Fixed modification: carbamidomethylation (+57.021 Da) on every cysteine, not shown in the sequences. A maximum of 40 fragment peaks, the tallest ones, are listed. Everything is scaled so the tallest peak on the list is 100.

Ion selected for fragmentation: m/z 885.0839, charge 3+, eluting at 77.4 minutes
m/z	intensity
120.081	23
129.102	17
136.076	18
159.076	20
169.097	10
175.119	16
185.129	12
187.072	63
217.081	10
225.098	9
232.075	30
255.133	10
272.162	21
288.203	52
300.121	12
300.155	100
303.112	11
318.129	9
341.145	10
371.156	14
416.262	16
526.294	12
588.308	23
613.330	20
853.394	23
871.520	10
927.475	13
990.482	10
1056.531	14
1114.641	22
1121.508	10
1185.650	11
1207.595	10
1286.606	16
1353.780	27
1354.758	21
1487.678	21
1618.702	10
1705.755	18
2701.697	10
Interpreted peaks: {"120.081": "F immonium", "129.102": "y1-H2O", "159.076": "a2", "185.129": "AL internal", "187.072": "b2", "217.081": "SE internal", "225.098": "SH internal", "272.162": "a3", "300.155": "b3", "318.129": "SET internal", "526.294": "y4", "613.330": "y5", "853.394": "y15++", "927.475": "y8", "1056.531": "y9", "1286.606": "y11", "1487.678": "y13", "1705.755": "y15"}
ID: DALLSETAFSMNSTEENSLSHLEK
Estimated probability: 90%
Mods: none
Formula: C111H177N29O44S
Mass error: +2.8 ppm
Protein: Golgin subfamily B member 1 (GOLGB1, Q14789)
Protein positions: 2782-2805
Observed mass: 2652.230 Da

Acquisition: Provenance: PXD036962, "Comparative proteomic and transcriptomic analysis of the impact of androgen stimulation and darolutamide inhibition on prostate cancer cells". The analysed material came from Homo sapiens. Experimental condition: strain: VCaP; material: prostate cancer cell line. Proteolysis: trypsin. Spectra were acquired by HCD fragmentation; the instrument was Q Exactive Plus.